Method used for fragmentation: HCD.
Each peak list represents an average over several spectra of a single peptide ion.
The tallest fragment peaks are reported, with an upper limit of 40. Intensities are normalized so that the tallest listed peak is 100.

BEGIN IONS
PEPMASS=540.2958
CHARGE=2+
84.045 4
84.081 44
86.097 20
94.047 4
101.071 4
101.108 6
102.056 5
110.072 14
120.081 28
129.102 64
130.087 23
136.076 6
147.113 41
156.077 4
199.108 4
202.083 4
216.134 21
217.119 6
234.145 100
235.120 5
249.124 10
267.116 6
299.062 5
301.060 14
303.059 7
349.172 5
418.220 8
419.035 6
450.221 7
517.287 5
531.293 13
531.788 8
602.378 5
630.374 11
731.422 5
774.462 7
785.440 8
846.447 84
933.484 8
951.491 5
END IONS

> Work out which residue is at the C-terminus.
K (lysine).

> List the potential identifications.
FNRVITDSK
Confidence: firm, 99%
Other candidates: nothing close

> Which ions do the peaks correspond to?
y1 at 147.113, y2 at 234.145, y3 at 349.172, y4 at 450.221, b3 at 418.220, b4 at 517.287, b5 at 630.374, b6 at 731.422, b7 at 846.447, b8 at 933.484, y1-H2O at 129.102, y1-NH3 at 130.087, y2-H2O at 216.134, y2-NH3 at 217.119, a5 at 602.378, precursor-H2O^2 at 531.293, precursor-NH3^2 at 531.788, immonium K-NH3 at 84.081, immonium L/I at 86.097, immonium K at 101.108, immonium F at 120.081

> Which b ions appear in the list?
b3, b4, b5, b6, b7 and b8.